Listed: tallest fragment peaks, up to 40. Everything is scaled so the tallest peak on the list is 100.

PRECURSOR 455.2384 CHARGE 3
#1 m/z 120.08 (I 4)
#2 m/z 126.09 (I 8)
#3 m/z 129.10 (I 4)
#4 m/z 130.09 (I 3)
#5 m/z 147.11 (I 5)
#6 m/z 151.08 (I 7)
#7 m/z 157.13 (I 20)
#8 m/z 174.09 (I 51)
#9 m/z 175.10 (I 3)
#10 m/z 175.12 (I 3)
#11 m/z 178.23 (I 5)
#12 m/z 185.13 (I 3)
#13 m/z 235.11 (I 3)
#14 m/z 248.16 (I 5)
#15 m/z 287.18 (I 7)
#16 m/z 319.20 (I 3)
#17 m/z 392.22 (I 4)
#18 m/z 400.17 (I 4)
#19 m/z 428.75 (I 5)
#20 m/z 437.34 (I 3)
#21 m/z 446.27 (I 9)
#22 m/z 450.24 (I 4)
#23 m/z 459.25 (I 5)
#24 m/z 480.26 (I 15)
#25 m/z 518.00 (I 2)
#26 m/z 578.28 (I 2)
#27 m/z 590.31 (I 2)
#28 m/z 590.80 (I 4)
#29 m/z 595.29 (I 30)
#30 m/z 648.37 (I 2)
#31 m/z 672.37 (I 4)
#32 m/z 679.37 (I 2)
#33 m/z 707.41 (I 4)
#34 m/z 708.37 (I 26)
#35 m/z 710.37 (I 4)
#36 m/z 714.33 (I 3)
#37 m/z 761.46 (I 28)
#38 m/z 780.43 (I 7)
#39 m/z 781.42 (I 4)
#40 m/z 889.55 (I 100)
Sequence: AIDFHTNVFATK
Chance of being right: 0.99
Modifications: none
Mass error: +0.1 ppm
Residues the ladder does not order: A1-I2, D3-F4, N7-F9
Labelled peaks: 157.13 a2+, 780.43 y7+, 459.25 y8++, 147.11 y1+, 248.16 y2+, 450.24 y8-H2O++, 129.10 y1-H2O+, 120.08 F immonium, 130.09 y1-NH3+, 185.13 b2+, 319.20 y3+, 679.37 y6+

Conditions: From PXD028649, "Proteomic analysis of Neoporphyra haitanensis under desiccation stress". The biological source of the sample is Pyropia haitanensis. Recorded for this sample: material: thalli; treatment: desiccation to 5% relative water content. The proteins had been digested by trypsin. Mass spectrometer: Orbitrap Fusion Lumos. Fragmentation method: HCD.